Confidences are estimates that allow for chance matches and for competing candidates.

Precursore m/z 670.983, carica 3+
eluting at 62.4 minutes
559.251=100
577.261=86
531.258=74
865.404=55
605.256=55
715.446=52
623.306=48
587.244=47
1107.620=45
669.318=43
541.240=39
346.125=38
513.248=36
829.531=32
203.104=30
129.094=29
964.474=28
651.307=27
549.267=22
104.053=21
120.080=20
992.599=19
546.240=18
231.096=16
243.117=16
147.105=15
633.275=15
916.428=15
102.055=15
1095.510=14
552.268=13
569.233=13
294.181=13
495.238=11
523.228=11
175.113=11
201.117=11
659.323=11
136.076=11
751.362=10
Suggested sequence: LSSEEIEQMVNQAEEFK
ID confidence: firm, 99%
Close rivals: none in contention
Molecular formula: C85H135N21O33S
Matched intensity: 27%
Backbone bonds with an ion: 9 of 16
Residues the ladder does not order: L1-E5, E7-Q8, F16-K17
Peak annotations:
| m/z | ion |
|---|---|
| 102.06 | E immonium |
| 104.05 | M immonium |
| 120.08 | F immonium |
| 294.18 | y2 |
| 346.13 | internal SEE |
| 546.24 | b5 |
| 552.27 | y4 |
| 623.31 | y5 |
| 659.32 | b6 |
| 751.36 | y6 |
| 865.40 | y7 |
| 916.43 | b8 |
| 964.47 | y8 |
| 1095.51 | y9 |

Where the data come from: Protein cleavage by trypsin.